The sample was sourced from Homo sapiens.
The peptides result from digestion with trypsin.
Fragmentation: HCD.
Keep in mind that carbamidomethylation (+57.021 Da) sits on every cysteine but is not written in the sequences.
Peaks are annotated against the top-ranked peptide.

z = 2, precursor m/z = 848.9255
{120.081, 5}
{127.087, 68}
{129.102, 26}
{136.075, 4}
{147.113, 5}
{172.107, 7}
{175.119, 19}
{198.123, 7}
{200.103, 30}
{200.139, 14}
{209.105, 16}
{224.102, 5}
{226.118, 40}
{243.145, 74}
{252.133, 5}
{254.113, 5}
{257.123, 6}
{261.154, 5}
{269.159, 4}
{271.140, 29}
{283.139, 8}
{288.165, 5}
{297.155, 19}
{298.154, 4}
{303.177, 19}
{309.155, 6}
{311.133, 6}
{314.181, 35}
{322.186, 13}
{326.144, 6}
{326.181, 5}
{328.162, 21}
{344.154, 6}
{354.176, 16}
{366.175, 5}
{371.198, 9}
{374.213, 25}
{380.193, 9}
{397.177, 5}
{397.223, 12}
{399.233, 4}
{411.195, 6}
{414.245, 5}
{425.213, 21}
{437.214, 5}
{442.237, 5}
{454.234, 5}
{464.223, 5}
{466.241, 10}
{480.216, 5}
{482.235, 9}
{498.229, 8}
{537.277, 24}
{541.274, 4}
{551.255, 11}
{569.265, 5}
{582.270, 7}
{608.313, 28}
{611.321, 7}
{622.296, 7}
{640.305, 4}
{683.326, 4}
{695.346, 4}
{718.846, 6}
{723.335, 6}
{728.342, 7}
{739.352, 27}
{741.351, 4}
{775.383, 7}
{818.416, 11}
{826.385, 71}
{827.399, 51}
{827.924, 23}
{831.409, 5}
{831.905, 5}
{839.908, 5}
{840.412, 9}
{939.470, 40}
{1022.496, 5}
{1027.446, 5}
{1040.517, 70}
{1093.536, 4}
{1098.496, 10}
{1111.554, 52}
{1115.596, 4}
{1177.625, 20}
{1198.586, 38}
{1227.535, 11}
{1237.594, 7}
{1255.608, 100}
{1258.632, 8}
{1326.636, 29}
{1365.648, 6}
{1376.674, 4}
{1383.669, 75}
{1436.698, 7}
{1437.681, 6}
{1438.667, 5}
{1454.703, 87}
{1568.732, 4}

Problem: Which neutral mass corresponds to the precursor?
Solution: 1695.836 Da, i.e. (m/z − 1.00728) × 2.

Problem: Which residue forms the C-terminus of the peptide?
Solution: R, arginine.

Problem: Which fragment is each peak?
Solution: 175.119 y1, 303.177 y3, 374.213 y4, 537.277 y5, 608.313 y6, 739.352 y7, 826.385 y8, 939.470 y9, 1040.517 y10, 1111.554 y11, 1198.586 y12, 1255.608 y13, 1326.636 y14, 1383.669 y15, 1454.703 y16, 243.145 b2, 314.181 b3, 442.237 b5, 1093.536 y11-H2O, 1237.594 y13-H2O, 1365.648 y15-H2O, 683.326 y15-H2O++, 1436.698 y16-H2O, 1437.681 y16-NH3, 718.846 y16-H2O++, 226.118 b2-NH3, 297.155 b3-NH3, 354.176 b4-NH3, 425.213 b5-NH3, 482.235 b6-NH3, 569.265 b7-NH3, 640.305 b8-NH3, 741.351 b9-NH3, 414.245 a5, 840.412 p-NH3++, 200.103 int. AGA, 200.139 int. KA, 257.123 int. AGAG, 136.075 Imm-Y

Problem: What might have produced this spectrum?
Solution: (carb)-AKAGAGSATLSMAYAGAR [99%]

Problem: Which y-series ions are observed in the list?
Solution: y1, y3, y4, y5, y6, y7, y8, y9, y10, y11, y12, y13, y14, y15 and y16.

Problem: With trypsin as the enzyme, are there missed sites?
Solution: 1, namely after K2.

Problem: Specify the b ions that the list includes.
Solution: b2, b3 and b5.